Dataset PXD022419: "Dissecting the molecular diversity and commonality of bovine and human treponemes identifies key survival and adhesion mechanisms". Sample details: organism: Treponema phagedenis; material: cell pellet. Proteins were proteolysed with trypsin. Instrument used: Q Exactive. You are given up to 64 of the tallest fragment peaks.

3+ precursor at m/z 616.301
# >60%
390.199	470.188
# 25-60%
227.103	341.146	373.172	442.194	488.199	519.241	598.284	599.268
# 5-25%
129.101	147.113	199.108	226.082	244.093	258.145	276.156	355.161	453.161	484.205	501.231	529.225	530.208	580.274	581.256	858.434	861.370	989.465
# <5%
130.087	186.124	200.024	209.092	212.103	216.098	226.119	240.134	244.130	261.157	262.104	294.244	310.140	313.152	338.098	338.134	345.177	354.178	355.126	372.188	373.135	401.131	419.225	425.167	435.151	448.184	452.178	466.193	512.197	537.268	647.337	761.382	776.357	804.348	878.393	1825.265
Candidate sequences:
* ERDNTSTGKPNLDSANK (90%)
Modified residues: none; Chemical formula: C73H123N25O31; Monoisotopic mass: 1845.8817 Da; Intensity explained: 11%; Neutral mass: 1845.881 Da
Peak assignments: 147.113 (y1); 261.157 (y2); 419.225 (y4); 647.337 (y6); 761.382 (y7); 858.434 (y8); 804.348 (b7); 861.370 (b8); 989.465 (b9); 129.101 (y1-H2O); 130.087 (y1-NH3); 244.130 (y2-NH3); 372.188 (y7-H2O++); 776.357 (a7)